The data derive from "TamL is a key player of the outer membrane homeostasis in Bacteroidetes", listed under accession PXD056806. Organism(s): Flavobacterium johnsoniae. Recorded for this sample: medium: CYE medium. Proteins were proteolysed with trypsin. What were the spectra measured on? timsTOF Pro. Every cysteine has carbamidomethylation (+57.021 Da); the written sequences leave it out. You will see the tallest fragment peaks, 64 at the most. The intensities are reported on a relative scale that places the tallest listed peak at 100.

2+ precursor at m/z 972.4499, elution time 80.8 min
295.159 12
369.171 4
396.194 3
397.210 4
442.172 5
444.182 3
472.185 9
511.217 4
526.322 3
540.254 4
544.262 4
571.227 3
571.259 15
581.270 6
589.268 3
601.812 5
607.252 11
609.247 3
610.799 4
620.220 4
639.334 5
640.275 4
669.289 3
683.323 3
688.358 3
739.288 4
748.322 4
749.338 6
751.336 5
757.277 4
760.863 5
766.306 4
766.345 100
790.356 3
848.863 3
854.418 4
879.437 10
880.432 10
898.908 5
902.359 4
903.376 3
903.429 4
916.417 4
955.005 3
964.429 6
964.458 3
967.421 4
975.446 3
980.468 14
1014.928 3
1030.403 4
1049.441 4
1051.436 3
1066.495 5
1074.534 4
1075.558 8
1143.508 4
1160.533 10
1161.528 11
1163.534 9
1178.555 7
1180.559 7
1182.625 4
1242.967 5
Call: LMNTENNFTLPGADMYL [90%]
Molecular formula: C85H130N20O28S2 | Monoisotopic mass: 1942.8805 Da | Error: +2.4 ppm | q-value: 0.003 | Species: Flavobacterium johnsoniae
Peaks accounted for: y2 (295.159), int. PGADM (472.185), b5-H2O (571.259), b5 (589.268), y6 (669.289), y7-H2O (748.322), y7 (766.345), y8 (879.437), y8+i (880.432), b8 (964.429), y9 (980.468), b10-H2O (1160.533), b10-NH3 (1161.528), b10 (1178.555)